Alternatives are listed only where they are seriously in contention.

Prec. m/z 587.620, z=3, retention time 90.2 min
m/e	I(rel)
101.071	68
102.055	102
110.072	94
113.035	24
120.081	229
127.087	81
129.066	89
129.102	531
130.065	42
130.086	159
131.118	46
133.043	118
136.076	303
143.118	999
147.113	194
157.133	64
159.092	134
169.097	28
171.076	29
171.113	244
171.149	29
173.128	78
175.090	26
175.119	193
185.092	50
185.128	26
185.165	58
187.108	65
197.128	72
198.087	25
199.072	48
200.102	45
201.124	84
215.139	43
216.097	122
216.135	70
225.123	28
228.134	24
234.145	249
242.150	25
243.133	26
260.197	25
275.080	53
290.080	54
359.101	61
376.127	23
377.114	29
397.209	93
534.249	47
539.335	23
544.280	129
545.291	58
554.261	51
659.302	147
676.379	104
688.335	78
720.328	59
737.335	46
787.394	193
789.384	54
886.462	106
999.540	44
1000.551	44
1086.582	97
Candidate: AVTNC[Carbamidomethyl]ESLVKDFYSK (99%)
Elemental formula: C77H121N19O26S | Bond coverage: 11 of 14 | From protein: Histone-lysine N-methyltransferase SETDB1 (SETDB1, Q15047) | Protein positions: 88-102 | Protein's organism: Homo sapiens | Precursor neutral mass: 1759.838 Da | Order not shown by the fragments: A1-V2, T3-N4, C5-E6
Assigned peaks:
* 102.055 = imm E
* 120.081 = imm F
* 129.102 = y1-H2O
* 130.086 = y1-NH3
* 133.043 = imm C(cam)
* 136.076 = imm Y
* 143.118 = a2
* 147.113 = y1
* 171.113 = b2
* 173.128 = internal-VT-CO
* 198.087 = internal-TN-H2O
* 201.124 = internal-VT
* 216.097 = internal-TN
* 216.135 = y2-H2O
* 234.145 = y2
* 275.080 = internal-NC[Carbamidomethyl]
* 290.080 = internal-C[Carbamidomethyl]E
* 359.101 = internal-C[Carbamidomethyl]ES-H2O
* 376.127 = internal-TNC[Carbamidomethyl]
* 377.114 = internal-C[Carbamidomethyl]ES
* 397.209 = y3
* 544.280 = y4
* 554.261 = internal-KDFY
* 659.302 = y5
* 688.335 = y11^2+
* 787.394 = y6
* 886.462 = y7
* 999.540 = y8
* 1000.551 = y8 M+1
* 1086.582 = y9

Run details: The sample under study is from Homo sapiens. Sample conditions: strain: ZR-75-1; material: cultured breast cancer cells; health: breast carcinoma cell line; method: label-free LC-MS/MS, Q Exactive. The protein sample was treated with trypsin for digestion. Method used for fragmentation: HCD.